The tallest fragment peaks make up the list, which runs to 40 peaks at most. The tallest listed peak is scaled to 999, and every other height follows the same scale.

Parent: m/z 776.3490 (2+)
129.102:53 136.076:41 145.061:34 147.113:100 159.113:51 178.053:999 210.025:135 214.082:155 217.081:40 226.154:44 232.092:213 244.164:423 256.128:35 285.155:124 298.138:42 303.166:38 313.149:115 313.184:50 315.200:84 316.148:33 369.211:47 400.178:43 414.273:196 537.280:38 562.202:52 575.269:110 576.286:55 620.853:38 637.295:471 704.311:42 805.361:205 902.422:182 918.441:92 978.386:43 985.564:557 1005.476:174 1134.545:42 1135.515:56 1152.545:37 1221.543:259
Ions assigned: y1-H2O = 129.10, b2 = 145.06, y1 = 147.11, b3-H2O = 214.08, y2-H2O = 226.15, b3 = 232.09, y2 = 244.16, VSE-H2O internal = 298.14, b4-H2O = 313.15, VSE internal = 316.15, b5-H2O = 400.18, y5 = 575.27, y6 = 704.31, y7 = 805.36, y8 = 918.44, y9 = 1005.48, y11 = 1221.54
Shortlist:
- SGSVSESITETDDPK | fairly confident, 90%
PTMs: none | Calculated monoisotopic mass: 1550.6948 Da | Intensity explained: 39% | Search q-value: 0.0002 | From protein: Ribosome biogenesis ATPase RIX7 (RIX7, Q07844) | Protein's organism: Saccharomyces cerevisiae | Order not fixed by the main ion series: S1-G2, S5-E6, T11-D13

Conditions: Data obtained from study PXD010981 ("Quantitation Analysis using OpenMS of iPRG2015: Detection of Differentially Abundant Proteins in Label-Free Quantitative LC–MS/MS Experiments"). Derived from Saccharomyces cerevisiae. Sample conditions: strain: S288c (ATCC 204508); material: tryptic digest of whole cells with spiked-in protein digests; spike-in mixture: sample 1. Protease used: trypsin. For these measurements the instrument was Q Exactive and fragmentation was done by HCD.